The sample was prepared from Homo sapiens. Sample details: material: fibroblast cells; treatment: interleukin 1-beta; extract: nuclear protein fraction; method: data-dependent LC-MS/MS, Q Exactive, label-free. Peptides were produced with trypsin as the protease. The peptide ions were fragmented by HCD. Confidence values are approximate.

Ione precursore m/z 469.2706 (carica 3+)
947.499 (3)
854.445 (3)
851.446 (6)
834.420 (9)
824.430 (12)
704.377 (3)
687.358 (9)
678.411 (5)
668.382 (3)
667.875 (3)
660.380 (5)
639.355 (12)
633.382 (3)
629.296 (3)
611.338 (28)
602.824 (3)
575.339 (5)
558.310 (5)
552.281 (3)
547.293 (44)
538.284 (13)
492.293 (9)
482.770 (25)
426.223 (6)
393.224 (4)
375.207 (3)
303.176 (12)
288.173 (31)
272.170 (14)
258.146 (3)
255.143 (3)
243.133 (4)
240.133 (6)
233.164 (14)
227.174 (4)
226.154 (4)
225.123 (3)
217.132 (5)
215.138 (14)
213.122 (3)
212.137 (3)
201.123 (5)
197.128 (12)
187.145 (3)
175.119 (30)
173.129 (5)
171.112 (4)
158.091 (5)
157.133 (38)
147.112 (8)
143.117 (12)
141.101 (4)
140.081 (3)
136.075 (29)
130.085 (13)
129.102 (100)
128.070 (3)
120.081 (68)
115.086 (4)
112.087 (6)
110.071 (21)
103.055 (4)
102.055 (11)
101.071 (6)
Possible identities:
* ALKELFEFRPR | confident
PTMs: none
Chemical formula: C66H104N18O16
Precursor error: +1.6 ppm
Protein's organism: Homo sapiens
Measured neutral mass: 1404.790 Da
Order taken from the database: F8-R9
Interpreted peaks:
947.499 (3) y7-NH3
854.445 (3) ?
851.446 (6) y6
834.420 (9) y6-NH3
824.430 (12) ?
704.377 (3) y5
687.358 (9) y5-NH3
678.411 (5) ?
668.382 (3) y10^2+i
667.875 (3) y10^2
660.380 (5) ?
639.355 (12) ?
633.382 (3) ?
629.296 (3) ?
611.338 (28) y9^2
602.824 (3) y9-NH3^2
575.339 (5) y4
558.310 (5) y4-NH3
552.281 (3) ?
547.293 (44) y8^2
538.284 (13) y8-H2O^2
492.293 (9) ?
482.770 (25) y7^2
426.223 (6) y6^2
393.224 (4) ?
375.207 (3) ?
303.176 (12) ?
288.173 (31) y4^2
272.170 (14) y2
258.146 (3) internal-KE
255.143 (3) y2-NH3
243.133 (4) internal-EL
240.133 (6) internal-KE-H2O
233.164 (14) ?
227.174 (4) ?
226.154 (4) ?
225.123 (3) internal-EL-H2O
217.132 (5) ?
215.138 (14) internal-EL-CO
213.122 (3) b4-NH3^2
212.137 (3) ?
201.123 (5) ?
197.128 (12) ?
187.145 (3) ?
175.119 (30) y1
173.129 (5) ?
171.112 (4) ?
158.091 (5) y1-NH3
157.133 (38) a2
147.112 (8) ?
143.117 (12) ?
141.101 (4) ?
140.081 (3) ?
136.075 (29) ?
130.085 (13) ?
129.102 (100) ?
128.070 (3) ?
120.081 (68) imm F
115.086 (4) ?
112.087 (6) imm R-NH3
110.071 (21) ?
103.055 (4) ?
102.055 (11) imm E
101.071 (6) ?